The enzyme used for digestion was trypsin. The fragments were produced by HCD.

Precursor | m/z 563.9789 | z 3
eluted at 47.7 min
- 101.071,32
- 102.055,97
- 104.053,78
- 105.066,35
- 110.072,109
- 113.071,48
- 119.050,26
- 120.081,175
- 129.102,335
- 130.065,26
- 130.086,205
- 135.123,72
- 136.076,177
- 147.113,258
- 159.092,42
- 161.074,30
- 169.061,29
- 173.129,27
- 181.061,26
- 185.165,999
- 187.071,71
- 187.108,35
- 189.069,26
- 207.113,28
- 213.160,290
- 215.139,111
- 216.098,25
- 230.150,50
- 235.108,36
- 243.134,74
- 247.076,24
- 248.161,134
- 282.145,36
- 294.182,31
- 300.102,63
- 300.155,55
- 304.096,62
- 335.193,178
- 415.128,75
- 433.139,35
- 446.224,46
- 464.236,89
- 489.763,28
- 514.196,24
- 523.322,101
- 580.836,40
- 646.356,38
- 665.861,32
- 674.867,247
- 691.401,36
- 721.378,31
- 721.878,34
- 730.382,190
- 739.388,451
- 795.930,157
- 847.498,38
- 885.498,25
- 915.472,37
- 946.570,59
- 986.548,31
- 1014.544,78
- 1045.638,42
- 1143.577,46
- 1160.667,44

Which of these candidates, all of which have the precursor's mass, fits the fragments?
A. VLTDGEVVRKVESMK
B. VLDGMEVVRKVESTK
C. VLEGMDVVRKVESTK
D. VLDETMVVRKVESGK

Option: C; peptide: VLEGMDVVRKVESTK. Match counts for b and y ions: 5 for A, 13 for B, 16 for C and 4 for D.

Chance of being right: 99%
Peak annotations: {"185.165": "a2", "739.388": "y13²⁺", "129.102": "y1-H2O", "213.160": "b2", "147.113": "y1", "674.867": "y12²⁺", "130.086": "y1-NH3", "730.382": "y13-H2O²⁺", "335.193": "y3", "795.930": "y14²⁺", "248.161": "y2", "215.139": "internal-LE-CO", "523.322": "y9²⁺", "102.055": "E immonium", "464.236": "y4", "104.053": "M immonium", "243.134": "internal-LE", "187.071": "internal-EG", "304.096": "internal-GMD", "946.570": "y8", "300.155": "internal-LEG", "230.150": "y2-H2O", "446.224": "y4-H2O", "1160.667": "y10", "1045.638": "y9", "580.836": "y10²⁺", "646.356": "y11²⁺", "847.498": "y7", "691.401": "y6", "282.145": "internal-LEG-H2O", "433.139": "internal-EGMD", "665.861": "y12-H2O²⁺", "161.074": "internal-GM-CO", "169.061": "internal-EG-H2O", "189.069": "internal-GM", "247.076": "internal-MD"}